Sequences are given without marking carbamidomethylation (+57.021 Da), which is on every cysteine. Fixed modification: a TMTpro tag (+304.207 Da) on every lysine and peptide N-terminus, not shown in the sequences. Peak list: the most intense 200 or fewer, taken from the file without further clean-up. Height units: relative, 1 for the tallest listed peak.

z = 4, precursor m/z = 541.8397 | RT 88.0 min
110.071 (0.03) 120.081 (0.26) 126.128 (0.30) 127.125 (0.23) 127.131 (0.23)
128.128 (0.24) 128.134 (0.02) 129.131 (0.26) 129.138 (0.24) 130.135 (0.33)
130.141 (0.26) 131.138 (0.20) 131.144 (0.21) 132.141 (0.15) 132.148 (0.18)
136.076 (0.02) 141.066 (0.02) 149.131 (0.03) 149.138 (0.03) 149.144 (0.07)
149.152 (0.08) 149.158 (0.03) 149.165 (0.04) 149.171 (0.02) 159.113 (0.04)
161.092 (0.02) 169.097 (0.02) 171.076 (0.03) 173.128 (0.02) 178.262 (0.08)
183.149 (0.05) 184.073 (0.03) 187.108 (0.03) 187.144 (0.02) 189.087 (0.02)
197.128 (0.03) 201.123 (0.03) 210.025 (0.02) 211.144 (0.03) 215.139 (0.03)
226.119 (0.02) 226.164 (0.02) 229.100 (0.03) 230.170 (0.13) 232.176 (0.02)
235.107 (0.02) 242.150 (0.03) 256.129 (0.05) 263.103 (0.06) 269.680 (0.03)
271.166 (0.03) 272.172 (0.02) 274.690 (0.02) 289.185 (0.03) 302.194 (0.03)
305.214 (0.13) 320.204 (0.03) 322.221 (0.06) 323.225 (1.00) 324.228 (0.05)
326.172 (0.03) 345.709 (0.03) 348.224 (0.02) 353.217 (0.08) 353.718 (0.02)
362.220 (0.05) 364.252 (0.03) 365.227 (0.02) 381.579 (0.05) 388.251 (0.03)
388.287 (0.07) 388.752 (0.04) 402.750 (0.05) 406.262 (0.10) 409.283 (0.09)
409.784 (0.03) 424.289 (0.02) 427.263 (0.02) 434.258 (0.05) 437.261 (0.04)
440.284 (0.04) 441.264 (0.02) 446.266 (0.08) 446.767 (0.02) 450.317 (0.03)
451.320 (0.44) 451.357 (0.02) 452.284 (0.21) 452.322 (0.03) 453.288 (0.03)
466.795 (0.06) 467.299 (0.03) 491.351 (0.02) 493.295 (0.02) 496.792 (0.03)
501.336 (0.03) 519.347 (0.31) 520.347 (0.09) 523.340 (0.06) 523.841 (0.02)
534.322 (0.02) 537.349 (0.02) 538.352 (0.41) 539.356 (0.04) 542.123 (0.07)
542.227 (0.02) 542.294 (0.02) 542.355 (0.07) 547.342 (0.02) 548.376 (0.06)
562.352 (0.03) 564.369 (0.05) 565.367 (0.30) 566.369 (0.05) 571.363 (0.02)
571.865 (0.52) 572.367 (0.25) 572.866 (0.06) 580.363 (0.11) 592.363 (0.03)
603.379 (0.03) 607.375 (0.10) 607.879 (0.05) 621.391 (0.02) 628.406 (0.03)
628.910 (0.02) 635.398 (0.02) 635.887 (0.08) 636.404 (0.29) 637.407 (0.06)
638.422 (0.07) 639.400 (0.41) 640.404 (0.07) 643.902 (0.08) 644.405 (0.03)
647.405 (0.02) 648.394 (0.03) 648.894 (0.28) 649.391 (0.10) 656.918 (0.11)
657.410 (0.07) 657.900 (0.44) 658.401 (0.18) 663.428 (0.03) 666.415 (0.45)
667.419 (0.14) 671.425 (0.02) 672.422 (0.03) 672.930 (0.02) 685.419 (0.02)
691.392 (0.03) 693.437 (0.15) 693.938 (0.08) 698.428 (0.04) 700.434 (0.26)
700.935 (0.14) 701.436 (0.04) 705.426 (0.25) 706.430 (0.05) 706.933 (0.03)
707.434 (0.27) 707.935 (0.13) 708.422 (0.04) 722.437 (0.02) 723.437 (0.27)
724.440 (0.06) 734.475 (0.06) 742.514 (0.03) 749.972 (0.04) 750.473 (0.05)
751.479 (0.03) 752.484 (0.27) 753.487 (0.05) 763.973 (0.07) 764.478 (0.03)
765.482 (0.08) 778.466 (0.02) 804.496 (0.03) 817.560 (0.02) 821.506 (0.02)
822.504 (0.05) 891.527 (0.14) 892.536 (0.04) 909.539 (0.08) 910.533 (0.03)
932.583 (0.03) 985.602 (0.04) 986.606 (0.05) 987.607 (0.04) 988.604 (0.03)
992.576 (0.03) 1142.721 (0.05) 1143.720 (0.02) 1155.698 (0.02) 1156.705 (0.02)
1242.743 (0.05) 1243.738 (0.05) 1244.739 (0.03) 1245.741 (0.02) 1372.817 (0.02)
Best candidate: TLFVSGLPLDIKPR (confidence 99%)
Modified residues: only the fixed ones
Precursor error: +0.9 ppm
Intensity explained: 40%
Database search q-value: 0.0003
Precursor neutral mass: 2163.330 Da
Order not shown by the fragments: I11-R14
Annotated peaks:
- 817.56: y4+
- 409.28: y4++
- 932.58: y5+
- 466.80: y5++
- 523.34: y6++
- 1142.72: y7+
- 571.87: y7++
- 381.58: y7+++
- 628.41: y8++
- 656.92: y9++
- 700.43: y10++
- 749.97: y11++
- 406.26: b1+
- 519.35: b2+
- 666.42: b3+
- 765.48: b4+
- 909.54: b6+
- 501.34: b2-H2O+
- 891.53: b6-H2O+
- 986.61: b13-H2O++
- 491.35: a2+
- 638.42: a3+
- 324.23: int(LPL)
- 326.17: int(PLD)
- 120.08: imm(F)
- 305.21: tag ion
- 126.13: reporter ion
- 127.13: reporter ion
- 127.13: reporter ion
- 128.13: reporter ion
- 128.13: reporter ion
- 129.13: reporter ion
- 129.14: reporter ion
- 130.14: reporter ion
- 130.14: reporter ion
- 131.14: reporter ion
- 131.14: reporter ion
- 132.14: reporter ion
- 132.15: reporter ion
- 409.78: y4++ isotope
- 467.30: y5++ isotope
- 520.35: b2+ isotope
- 523.84: y6++ isotope
- 572.37: y7++ isotope
- 572.87: y7++ 2nd isotope
- 628.91: y8++ isotope
- 667.42: b3+ isotope
- 700.94: y10++ isotope
- 701.44: y10++ 2nd isotope
- 750.47: y11++ isotope
- 892.54: b6-H2O+ isotope
- 1143.72: y7+ isotope

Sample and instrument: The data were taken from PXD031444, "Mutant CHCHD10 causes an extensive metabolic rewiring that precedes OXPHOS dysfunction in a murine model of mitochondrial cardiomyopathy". The sample was taken from Mus musculus. The sample: material: heart. Protease used: trypsin. Instrument used: Orbitrap Fusion Lumos. Fragmentation used: HCD.